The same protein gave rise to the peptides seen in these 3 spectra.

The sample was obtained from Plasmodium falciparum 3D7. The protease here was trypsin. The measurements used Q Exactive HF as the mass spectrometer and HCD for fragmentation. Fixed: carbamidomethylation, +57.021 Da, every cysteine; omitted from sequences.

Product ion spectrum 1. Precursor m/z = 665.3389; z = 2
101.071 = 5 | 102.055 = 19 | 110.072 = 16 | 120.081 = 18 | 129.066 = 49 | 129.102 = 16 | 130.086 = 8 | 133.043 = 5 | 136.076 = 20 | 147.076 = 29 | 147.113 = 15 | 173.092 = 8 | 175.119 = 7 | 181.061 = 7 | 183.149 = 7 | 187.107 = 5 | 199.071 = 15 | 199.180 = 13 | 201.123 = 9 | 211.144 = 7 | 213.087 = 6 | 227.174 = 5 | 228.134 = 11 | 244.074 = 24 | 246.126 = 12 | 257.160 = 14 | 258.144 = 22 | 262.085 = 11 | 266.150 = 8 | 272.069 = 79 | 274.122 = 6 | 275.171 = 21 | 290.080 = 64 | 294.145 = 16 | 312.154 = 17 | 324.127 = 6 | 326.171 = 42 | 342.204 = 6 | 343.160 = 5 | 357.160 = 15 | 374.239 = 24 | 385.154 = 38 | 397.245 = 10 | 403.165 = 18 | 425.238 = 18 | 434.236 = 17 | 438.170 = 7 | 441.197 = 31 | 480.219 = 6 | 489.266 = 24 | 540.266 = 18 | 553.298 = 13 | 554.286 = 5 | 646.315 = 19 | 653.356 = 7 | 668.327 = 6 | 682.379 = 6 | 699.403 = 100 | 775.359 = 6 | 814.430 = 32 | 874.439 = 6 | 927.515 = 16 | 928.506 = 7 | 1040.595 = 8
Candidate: ECLIDPLDVQK
Match confidence: very strong, 99%
Peak identities:
| m/z | ion |
|---|---|
| 147.113 | y1 +K |
| 275.171 | y2 +Q |
| 374.239 | y3 +V |
| 489.266 | y4 +D |
| 699.403 | y6 +PL |
| 814.430 | y7 +D |
| 927.515 | y8 +I |
| 1040.595 | y9 +L |
| 290.080 | b2 +EC |
| 403.165 | b3 +L |
| 129.102 | y1-H2O |
| 130.086 | y1-NH3 |
| 257.160 | y2-H2O |
| 258.144 | y2-NH3 |
| 682.379 | y6-NH3 |
| 272.069 | b2-H2O |
| 385.154 | b3-H2O |
| 102.055 | a1 |
| 262.085 | a2 |
| 183.149 | int(PL-CO) |
| 199.180 | int(LI-CO) |
| 211.144 | int(PL) |
| 213.087 | int(DP) |
| 227.174 | int(LI) |
| 228.134 | int(VQ) |
| 246.126 | int(CL-CO) |
| 274.122 | int(CL) |
| 326.171 | int(IDP) |
| 342.204 | int(LID) |
| 343.160 | int(DVQ) |
| 425.238 | int(PLDV) |
| 441.197 | int(DPLD) |
| 553.298 | int(PLDVQ) |
| 101.071 | imm Q |
| 133.043 | imm C(cam) |

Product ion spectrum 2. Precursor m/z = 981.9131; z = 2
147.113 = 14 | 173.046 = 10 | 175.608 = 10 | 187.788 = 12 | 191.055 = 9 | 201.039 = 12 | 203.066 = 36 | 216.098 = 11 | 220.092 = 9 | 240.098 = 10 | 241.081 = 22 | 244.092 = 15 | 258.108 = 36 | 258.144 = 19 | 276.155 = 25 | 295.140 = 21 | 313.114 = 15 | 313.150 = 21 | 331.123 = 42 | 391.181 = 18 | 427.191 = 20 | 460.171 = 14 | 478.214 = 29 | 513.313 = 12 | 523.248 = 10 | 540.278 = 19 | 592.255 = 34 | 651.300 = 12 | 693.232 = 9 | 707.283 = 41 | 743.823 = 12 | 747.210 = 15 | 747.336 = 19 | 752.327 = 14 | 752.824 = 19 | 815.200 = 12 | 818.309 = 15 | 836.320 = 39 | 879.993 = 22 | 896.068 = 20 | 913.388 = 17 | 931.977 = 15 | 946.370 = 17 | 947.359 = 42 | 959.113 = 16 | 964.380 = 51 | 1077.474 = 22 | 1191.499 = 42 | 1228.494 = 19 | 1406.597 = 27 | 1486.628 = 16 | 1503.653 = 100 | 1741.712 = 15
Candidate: SDQEPSQNIQEDNSDEK
Match confidence: very strong, 99%
Peak identities:
| m/z | ion |
|---|---|
| 147.113 | y1 +K |
| 276.155 | y2 +E |
| 391.181 | y3 +D |
| 478.214 | y4 +S |
| 592.255 | y5 +N |
| 707.283 | y6 +D |
| 836.320 | y7 +E |
| 964.380 | y8 +Q |
| 1077.474 | y9 +I |
| 1191.499 | y10 +N |
| 1406.597 | y12 +SQ |
| 1503.653 | y13 +P |
| 752.327 | y13++ |
| 203.066 | b2 +SD |
| 331.123 | b3 +Q |
| 460.171 | b4 +E |
| 258.144 | y2-H2O |
| 818.309 | y7-H2O |
| 946.370 | y8-H2O |
| 947.359 | y8-NH3 |
| 1486.628 | y13-NH3 |
| 743.823 | y13-NH3++ |
| 313.114 | b3-H2O |
| 216.098 | int(SQ) |
| 240.098 | int(QE-H2O) |
| 244.092 | int(DQ) |
| 258.108 | int(QE) |
| 295.140 | int(PSQ-H2O) |
| 313.150 | int(PSQ) |
| 427.191 | int(PSQN) |
| 540.278 | int(PSQNI) |
| 752.824 | y13++ isotope |

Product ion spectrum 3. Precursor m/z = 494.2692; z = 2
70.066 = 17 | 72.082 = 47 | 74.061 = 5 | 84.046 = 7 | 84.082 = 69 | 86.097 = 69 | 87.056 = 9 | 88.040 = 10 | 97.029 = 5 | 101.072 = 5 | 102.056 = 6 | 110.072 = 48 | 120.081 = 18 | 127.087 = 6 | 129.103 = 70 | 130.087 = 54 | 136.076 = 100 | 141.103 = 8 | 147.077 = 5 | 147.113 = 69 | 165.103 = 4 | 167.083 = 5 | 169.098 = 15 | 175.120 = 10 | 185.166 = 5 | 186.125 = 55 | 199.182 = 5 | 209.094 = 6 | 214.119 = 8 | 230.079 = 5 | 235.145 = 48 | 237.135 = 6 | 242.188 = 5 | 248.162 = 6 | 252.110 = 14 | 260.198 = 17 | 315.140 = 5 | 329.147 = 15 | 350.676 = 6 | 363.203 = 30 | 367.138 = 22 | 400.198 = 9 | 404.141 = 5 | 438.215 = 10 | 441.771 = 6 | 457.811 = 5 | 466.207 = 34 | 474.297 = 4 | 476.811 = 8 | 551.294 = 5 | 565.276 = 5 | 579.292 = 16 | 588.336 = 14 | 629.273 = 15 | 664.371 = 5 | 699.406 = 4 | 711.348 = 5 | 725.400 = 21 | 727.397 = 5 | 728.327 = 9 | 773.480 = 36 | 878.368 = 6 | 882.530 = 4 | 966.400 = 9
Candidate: YVHNDVIK
Match confidence: very strong, 99%
Peak identities:
| m/z | ion |
|---|---|
| 147.113 | y1 +K |
| 260.198 | y2 +I |
| 474.297 | y4 +DV |
| 588.336 | y5 +N |
| 725.400 | y6 +H |
| 363.203 | y6++ |
| 400.198 | b3 +YVH |
| 629.273 | b5 +ND |
| 315.140 | b5++ |
| 728.327 | b6 +V |
| 129.103 | y1-H2O |
| 130.087 | y1-NH3 |
| 242.188 | y2-H2O |
| 235.145 | a2 |
| 230.079 | int(ND) |
| 237.135 | int(VH) |
| 252.110 | int(HN) |
| 329.147 | int(NDV) |
| 367.138 | int(HND) |
| 466.207 | int(VHND) |
| 72.082 | imm V |
| 84.082 | imm K-NH3 |
| 86.097 | imm L/I |
| 87.056 | imm N |
| 88.040 | imm D |
| 110.072 | imm H |
| 136.076 | imm Y |

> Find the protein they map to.
Surface protein P113 (P113, Q8ILP3).

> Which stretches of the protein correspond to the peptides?
YVHNDVIK (23-30), ECLIDPLDVQK (185-195), SDQEPSQNIQEDNSDEK (747-763).

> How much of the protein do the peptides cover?
36 of 969 amino acid residues (4%).